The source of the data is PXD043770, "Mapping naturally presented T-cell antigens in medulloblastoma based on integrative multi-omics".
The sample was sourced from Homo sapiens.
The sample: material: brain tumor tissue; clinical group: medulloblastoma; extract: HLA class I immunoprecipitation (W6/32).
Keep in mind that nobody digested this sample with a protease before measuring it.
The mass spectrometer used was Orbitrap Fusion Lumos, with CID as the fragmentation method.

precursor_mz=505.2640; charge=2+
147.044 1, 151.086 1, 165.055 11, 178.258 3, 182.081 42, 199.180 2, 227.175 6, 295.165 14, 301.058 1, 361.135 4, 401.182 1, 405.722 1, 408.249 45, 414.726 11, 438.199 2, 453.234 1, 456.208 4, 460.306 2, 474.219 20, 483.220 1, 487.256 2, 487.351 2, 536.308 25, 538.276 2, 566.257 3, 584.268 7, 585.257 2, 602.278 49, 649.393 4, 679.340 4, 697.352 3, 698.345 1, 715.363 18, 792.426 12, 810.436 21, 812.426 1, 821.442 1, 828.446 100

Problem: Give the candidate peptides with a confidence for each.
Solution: STGDLQLLY
Match confidence: 99%

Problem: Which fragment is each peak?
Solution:
182.081 y(1)
199.180 int(LL-CO)
227.175 int(LL)
295.165 y(2)
361.135 b(4)
408.249 y(3)
456.208 b(5)-H2O
474.219 b(5)
536.308 y(4)
584.268 b(6)-H2O
585.257 b(6)-NH3
602.278 b(6)
649.393 y(5)
697.352 b(7)-H2O
715.363 b(7)
810.436 b(8)-H2O
821.442 y(7)
828.446 b(8)

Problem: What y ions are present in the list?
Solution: y1, y2, y3, y4, y5 and y7.

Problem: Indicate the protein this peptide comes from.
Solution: Embryonal Fyn-associated substrate (EFS, O43281), residues 429 to 437.